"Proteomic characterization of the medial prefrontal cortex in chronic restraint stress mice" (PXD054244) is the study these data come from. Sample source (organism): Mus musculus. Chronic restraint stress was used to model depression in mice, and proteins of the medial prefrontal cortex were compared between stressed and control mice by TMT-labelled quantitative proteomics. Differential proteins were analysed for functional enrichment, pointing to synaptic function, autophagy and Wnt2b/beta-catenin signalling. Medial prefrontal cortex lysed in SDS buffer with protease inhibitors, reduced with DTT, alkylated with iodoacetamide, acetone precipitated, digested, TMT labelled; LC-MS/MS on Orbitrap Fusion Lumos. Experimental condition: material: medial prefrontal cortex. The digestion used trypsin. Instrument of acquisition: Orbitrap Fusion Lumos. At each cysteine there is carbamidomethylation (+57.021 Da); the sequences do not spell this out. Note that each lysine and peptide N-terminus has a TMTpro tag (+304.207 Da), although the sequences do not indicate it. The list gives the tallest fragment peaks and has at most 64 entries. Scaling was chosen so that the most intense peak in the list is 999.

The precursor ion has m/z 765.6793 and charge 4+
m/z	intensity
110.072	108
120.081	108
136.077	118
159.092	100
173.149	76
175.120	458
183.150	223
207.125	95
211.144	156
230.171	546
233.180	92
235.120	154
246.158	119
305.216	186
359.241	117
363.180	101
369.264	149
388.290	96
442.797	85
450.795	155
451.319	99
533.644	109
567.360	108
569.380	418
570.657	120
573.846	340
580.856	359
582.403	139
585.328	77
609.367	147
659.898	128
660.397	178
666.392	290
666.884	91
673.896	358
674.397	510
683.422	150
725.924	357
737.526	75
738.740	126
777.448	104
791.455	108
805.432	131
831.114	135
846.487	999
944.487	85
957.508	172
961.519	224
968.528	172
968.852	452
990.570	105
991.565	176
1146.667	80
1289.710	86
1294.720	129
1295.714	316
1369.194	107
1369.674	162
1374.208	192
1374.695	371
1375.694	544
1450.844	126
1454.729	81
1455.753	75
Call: KFFDANYDGKDYNPLLAR (0.99)
Modified residues: only the fixed ones; Precursor mass error: +6.0 ppm; Explained intensity: 41%; Protein: Microtubule-associated protein RP/EB family member 3 (Mapre3, Q6PER3); Residues: 113-130; Observed mass: 3058.688 Da; Order not shown by the fragments: F3-D4, Y7-D8, G9-K10, P14-L15
What each peak is: 846.487 y7, 175.120 y1, 569.380 y5, 725.924 y10^2+, 573.846 b4^2+, 666.392 b6^2+, 961.519 y8, 305.216 intact tag, 957.508 y14^2+, 683.422 y6, 369.264 b1^2+, 609.367 b5^2+, 831.114 b13^3+, 805.432 b8^2+, 1450.844 y10, 738.740 b11^3+, 246.158 y2, 136.077 imm. Y, 359.241 y3, 120.081 imm. F, 442.797 b2^2+, 944.487 y8-NH3, 737.526 b1